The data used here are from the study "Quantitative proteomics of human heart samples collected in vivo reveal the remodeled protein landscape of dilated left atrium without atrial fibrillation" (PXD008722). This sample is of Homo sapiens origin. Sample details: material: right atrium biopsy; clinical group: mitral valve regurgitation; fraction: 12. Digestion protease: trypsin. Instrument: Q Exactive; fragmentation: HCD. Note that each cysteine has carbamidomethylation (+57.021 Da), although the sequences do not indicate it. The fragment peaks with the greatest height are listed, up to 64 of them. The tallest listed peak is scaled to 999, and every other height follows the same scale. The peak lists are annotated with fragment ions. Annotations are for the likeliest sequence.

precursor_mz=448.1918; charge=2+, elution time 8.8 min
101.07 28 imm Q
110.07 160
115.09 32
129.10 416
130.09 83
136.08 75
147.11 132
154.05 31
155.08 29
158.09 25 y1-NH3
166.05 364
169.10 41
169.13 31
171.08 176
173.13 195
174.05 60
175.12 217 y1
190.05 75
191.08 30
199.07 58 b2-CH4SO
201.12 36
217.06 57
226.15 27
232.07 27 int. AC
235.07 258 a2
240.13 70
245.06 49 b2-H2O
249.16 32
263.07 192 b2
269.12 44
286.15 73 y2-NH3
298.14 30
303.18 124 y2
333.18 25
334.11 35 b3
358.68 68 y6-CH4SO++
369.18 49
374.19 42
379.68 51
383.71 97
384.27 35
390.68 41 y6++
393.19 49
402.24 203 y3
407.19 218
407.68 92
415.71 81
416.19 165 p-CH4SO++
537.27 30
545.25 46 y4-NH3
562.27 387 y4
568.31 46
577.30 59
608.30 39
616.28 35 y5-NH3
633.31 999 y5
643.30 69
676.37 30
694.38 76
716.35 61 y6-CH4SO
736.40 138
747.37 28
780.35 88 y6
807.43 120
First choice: N[Deamidated]M[Oxidation]ACVQR
ID confidence: high
Molecular formula: C33H58N12O13S2; Monoisotopic mass: 894.3688 Da; Precursor error: +0.3 ppm; Intensity explained: 47%; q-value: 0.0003; Organism: Homo sapiens; Precursor neutral mass: 894.369 Da; Residues the ladder does not order: none